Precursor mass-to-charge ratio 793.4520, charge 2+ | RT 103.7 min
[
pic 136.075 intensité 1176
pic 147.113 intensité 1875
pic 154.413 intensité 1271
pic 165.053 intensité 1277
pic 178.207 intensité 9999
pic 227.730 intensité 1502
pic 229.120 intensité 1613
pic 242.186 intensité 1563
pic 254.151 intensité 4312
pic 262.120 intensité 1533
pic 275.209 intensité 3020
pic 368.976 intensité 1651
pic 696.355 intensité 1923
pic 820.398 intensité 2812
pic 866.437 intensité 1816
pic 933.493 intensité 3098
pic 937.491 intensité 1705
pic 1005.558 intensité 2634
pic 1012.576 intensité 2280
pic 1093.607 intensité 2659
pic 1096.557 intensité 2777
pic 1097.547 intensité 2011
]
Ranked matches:
1. [-17.0265]-QLVEKDLQNFLKK - 0.90
Modified residues: cyclisation to pyroglutamate on the N-terminus
Elemental formula: C73H120N18O21
Calculated mass: 1584.8875 Da
Error: +1.2 ppm
Intensity explained: 20%
Bond coverage: 5 of 12
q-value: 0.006
Species: Macaca mulatta
Neutral mass: 1584.889 Da
Order not shown by the fragments: Q1-K5, L7-Q8, N9-L11
Assigned peaks:
- 147.113: y(1)
- 275.209: y(2)
- 1005.558: y(8)
- 696.355: b(6)
- 937.491: b(8)

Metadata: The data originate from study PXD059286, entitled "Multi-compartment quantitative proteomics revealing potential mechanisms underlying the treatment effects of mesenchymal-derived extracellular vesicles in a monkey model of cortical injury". The analysed material came from Macaca mulatta. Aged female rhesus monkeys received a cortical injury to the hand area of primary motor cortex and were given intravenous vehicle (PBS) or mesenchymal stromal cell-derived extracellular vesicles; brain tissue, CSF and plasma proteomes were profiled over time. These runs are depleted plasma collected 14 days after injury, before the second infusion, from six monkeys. Recorded for this sample: material: depleted plasma; health: cortical injury of primary motor cortex; time: 14 days after injury (before second infusion). The protease here was trypsin. For these measurements the instrument was Orbitrap Fusion Lumos and fragmentation was done by HCD.